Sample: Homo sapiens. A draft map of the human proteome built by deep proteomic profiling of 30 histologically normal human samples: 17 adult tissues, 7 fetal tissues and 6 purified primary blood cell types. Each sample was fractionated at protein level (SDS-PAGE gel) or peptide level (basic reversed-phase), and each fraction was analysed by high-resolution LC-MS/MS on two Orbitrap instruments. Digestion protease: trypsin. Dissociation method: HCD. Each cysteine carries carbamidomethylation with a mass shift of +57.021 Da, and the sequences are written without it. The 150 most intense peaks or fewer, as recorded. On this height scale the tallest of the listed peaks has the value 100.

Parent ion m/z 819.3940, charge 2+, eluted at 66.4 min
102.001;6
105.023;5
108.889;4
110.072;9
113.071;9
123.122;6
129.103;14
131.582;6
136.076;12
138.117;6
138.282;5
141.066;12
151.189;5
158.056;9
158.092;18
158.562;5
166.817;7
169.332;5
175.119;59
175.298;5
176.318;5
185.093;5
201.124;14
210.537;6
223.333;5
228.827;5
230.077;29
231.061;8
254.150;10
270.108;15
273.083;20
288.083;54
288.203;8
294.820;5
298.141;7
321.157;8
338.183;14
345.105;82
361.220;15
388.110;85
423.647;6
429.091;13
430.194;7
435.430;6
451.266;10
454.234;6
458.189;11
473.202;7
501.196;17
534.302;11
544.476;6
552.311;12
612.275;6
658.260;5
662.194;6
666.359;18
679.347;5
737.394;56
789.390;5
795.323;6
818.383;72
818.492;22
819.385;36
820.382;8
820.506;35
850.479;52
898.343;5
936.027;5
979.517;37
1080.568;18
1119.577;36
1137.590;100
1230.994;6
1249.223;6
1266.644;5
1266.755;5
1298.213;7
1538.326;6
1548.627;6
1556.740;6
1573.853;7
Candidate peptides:
1. [Carbamyl]-GGDDLGTEIANTLYR [99%]
Modified residues: carbamylation on the N-terminus; Chemical formula: C68H108N20O27; Monoisotopic mass: 1636.7693 Da; Precursor mass error: +2.5 ppm; Intensity explained: 51%; Bond coverage: 13 of 14; From protein: Exosome complex component RRP42 (EXOSC7, Q15024); Residues: 97-111; Taxon: Homo sapiens; Stretches of unproven order: G1-G2
Labelled peaks: 136.076 immonium Y, 158.056 b2+, 158.092 y1-NH3+, 175.119 y1+, 231.061 internal DD, 273.083 b3+, 288.083 internal GDD, 321.157 y2-NH3+, 338.183 y2+, 388.110 b4+, 451.266 y3+, 473.202 a5+, 501.196 b5+, 534.302 y4-H2O+, 552.311 y4+, 666.359 y5+, 737.394 y6+, 850.479 y7+, 979.517 y8+, 1080.568 y9+, 1119.577 y10-H2O+, 1137.590 y10+